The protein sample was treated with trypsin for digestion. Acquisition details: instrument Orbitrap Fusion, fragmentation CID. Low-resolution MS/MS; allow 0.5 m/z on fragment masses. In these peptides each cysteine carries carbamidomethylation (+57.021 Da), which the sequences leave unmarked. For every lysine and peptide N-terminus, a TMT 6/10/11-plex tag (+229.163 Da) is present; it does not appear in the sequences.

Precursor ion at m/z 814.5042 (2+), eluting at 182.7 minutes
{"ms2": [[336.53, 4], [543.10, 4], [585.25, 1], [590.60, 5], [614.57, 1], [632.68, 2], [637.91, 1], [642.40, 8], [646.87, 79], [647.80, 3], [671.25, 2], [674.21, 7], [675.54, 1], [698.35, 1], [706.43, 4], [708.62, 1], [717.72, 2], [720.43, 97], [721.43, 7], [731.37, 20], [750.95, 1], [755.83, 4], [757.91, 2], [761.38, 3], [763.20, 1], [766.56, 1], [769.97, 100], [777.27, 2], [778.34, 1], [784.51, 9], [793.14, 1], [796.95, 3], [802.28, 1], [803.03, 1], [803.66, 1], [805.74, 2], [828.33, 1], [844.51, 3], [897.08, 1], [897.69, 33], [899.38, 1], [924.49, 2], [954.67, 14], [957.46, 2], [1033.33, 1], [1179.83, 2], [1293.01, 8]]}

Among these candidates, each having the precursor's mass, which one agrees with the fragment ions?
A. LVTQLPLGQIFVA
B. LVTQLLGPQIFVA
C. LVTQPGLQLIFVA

The answer is LVTQLLGPQIFVA, option B.

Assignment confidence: confident
Peak identities:
y6	674.21
y7	731.37
b5	784.51
y8	844.51
b6	897.69
b7	954.67
b9	1179.83
b10	1293.01